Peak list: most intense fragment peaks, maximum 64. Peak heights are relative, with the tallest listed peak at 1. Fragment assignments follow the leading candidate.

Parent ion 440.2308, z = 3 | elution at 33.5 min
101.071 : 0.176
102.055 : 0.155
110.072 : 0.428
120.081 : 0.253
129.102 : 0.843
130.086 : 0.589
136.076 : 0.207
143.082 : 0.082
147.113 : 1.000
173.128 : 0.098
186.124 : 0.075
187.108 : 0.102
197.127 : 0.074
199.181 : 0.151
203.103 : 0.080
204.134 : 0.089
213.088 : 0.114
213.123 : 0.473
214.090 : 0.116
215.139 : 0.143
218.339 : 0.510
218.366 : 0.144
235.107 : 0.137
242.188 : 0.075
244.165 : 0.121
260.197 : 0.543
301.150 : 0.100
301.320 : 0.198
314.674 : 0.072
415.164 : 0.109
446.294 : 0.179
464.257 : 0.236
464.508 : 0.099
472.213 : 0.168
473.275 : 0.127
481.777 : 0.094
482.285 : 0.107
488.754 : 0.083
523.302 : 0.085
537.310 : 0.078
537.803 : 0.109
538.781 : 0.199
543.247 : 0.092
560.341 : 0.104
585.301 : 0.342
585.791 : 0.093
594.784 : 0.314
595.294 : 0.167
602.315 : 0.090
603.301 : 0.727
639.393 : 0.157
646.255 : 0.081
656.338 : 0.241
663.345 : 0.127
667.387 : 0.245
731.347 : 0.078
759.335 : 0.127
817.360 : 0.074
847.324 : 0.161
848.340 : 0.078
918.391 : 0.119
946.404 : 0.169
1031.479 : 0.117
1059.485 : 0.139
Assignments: Imm-E 102.055 | y1-18 129.102 | y1-17 130.086 | y1 147.113 | a2 215.139 | y2-18 242.188 | y2 260.197 | int NSV 301.150 | y4 446.294 | int ERAN(deam) 472.213 | y10^2 538.781 | y5 560.341 | b5 585.301 | y11-17^2 594.784 | y11^2 603.301 | b6 656.338 | y6 663.345 | a7 731.347 | b7 759.335 | b10 1059.485
Proposed peptides:
- IERAN(deam)ACNSVIK	90%
Modifications: deamidation on N5
Monoisotopic mass: 1317.6711 Da
Explained intensity: 49%
Cleavages seen: 8 of 11
Protein: Sarcoplasmic/endoplasmic reticulum calcium ATPase 2 (Atp2a2, O55143)
Protein's organism: Mus musculus
Precursor neutral mass: 1317.671 Da
Order taken from the database: R3-N5, S9-V10

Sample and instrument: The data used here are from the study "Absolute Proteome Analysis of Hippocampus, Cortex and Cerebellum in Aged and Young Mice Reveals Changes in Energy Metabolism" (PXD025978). Taxonomy: Mus musculus. Peptides were generated by digestion with trypsin. Which instrument and fragmentation? Q Exactive HF and HCD.